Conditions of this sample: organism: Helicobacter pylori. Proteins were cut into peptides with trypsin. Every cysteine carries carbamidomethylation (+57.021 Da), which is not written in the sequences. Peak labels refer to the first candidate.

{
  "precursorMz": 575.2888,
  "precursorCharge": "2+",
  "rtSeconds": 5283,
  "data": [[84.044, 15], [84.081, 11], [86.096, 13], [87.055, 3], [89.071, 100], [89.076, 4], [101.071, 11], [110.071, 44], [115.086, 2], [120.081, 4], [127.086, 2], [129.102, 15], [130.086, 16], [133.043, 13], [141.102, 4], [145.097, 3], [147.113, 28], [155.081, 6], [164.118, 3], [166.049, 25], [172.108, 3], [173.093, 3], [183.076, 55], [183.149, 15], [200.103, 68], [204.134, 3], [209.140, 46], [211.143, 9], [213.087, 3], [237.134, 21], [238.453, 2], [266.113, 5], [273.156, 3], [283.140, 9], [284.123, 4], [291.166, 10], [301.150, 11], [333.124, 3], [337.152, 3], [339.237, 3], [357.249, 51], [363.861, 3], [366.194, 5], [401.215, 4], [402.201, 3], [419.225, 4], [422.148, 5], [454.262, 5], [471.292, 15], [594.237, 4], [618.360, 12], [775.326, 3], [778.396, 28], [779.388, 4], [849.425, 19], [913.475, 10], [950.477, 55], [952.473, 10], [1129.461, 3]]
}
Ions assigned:
147.11 y1 +K
357.25 y3 +PI
471.29 y4 +N
618.36 y5 +F
778.40 y6 +C
849.43 y7 +A
950.48 y8 +T
200.10 b2 +AQ
301.15 b3 +T
129.10 y1-H2O
130.09 y1-NH3
339.24 y3-H2O
454.26 y4-NH3
183.08 b2-NH3
283.14 b3-H2O
284.12 b3-NH3
775.33 b7-H2O
172.11 a2
273.16 a3
145.10 int(TA-CO)
155.08 int(TA-H2O)
173.09 int(TA)
183.15 int(PI-CO)
211.14 int(PI)
333.12 int(TAC)
422.15 int(CFN)
84.04 Imm-Q-NH3
84.08 Imm-K-NH3
86.10 Imm-L/I
87.06 Imm-N
101.07 Imm-Q
120.08 Imm-F
133.04 Imm-C(cam)
Best hit: AQTACFNPIK (0.99)
Mods: only the fixed ones
Molecular formula: C50H80N14O15S
Theoretical neutral mass: 1148.5648 Da
Precursor mass error: -1.5 ppm
Protein: Carbamoyl phosphate synthase large chain (carB, O25577)
Position in protein: 946-955
Organism: Helicobacter pylori
Measured neutral mass: 1148.563 Da
Order not shown by the fragments: A1-Q2, P8-I9